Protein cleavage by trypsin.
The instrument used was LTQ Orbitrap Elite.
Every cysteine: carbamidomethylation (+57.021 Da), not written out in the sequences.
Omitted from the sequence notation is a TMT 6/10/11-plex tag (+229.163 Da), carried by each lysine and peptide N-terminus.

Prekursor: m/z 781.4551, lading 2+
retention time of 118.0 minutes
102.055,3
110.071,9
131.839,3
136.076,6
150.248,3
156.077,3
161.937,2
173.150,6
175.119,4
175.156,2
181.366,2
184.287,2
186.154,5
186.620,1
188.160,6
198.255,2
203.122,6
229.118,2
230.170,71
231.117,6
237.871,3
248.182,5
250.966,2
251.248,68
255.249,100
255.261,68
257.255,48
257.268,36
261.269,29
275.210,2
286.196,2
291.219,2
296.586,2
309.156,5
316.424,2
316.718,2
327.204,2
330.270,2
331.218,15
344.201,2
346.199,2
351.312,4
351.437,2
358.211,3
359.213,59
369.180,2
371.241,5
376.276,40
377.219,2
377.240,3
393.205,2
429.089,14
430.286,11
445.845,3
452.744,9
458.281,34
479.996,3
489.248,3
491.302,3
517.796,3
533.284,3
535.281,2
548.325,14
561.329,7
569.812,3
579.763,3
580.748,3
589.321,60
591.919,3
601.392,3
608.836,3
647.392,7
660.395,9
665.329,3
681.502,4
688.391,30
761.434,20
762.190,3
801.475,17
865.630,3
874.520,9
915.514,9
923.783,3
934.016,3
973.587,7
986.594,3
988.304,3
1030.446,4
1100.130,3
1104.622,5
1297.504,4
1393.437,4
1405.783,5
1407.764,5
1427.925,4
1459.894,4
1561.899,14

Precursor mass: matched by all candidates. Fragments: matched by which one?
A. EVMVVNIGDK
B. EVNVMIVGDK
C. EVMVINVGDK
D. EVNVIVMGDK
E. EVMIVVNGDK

C; EVMVINVGDK.

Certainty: 0.99
Peak annotations: 102.055 imm(E), 230.170 cleaved tag, 327.204 int(VIN), 331.218 a(1), 344.201 int(MVI), 359.213 b(1), 376.276 y(1), 430.286 a(2), 458.281 b(2), 491.302 y(2), 548.325 y(3), 561.329 a(3), 589.321 b(3), 647.392 y(4), 660.395 a(4), 688.391 b(4), 761.434 y(5), 801.475 b(5), 874.520 y(6), 915.514 b(6), 973.587 y(7), 1104.622 y(8), 1561.899 precursor